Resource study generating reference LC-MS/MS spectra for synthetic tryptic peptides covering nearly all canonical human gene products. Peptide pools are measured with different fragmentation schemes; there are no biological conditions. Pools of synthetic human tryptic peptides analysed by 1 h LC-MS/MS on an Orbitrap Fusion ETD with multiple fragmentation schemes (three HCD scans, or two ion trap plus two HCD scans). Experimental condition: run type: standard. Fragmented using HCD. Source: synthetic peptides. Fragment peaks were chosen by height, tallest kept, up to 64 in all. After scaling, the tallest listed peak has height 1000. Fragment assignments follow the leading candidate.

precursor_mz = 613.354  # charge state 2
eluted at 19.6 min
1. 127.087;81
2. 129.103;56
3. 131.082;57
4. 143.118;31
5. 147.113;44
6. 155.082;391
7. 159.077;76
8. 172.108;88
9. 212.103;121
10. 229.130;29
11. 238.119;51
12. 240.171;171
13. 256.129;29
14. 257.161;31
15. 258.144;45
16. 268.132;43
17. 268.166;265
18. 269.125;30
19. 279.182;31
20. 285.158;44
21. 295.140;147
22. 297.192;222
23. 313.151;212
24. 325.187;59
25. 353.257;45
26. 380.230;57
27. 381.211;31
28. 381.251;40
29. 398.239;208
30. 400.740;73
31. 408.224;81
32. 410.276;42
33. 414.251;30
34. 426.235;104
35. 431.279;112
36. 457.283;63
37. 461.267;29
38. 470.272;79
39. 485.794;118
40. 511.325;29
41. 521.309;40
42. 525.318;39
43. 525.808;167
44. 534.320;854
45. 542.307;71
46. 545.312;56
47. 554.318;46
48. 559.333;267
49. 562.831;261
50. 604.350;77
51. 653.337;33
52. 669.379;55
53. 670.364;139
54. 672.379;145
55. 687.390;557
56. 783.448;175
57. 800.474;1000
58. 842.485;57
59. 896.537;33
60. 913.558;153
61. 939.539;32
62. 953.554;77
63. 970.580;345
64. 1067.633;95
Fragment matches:
147.113: y1
559.333: y4
687.390: y5
800.474: y6
400.740: y6^2
913.558: y7
457.283: y7^2
970.580: y8
485.794: y8^2
1067.633: y9
534.320: y9^2
562.831: y10^2
159.077: b2
256.129: b3
313.151: b4
426.235: b5
129.103: y1-H2O
257.161: y2-H2O
258.144: y2-NH3
414.251: y3-NH3
542.307: y4-NH3
670.364: y5-NH3
783.448: y6-NH3
896.537: y7-NH3
953.554: y8-NH3
525.808: y9-NH3^2
554.318: y10-NH3^2
238.119: b3-H2O
295.140: b4-H2O
408.224: b5-H2O
521.309: b6-H2O
131.082: a2
285.158: a4
398.239: a5
604.350: precursor-H2O^2
127.087: int. GP-CO
155.082: int. GP
212.103: int. GPG
268.166: int. PGI
325.187: int. GPGI
381.251: int. PGIL
Best hit: TGPGILQQRQK [0.99]
Modifications: none; Molecular formula: C52H92N18O16; Theoretical neutral mass: 1224.6939 Da; Bonds covered: 8 of 10; Measured neutral mass: 1224.693 Da; Stretches of unproven order: Q8-Q10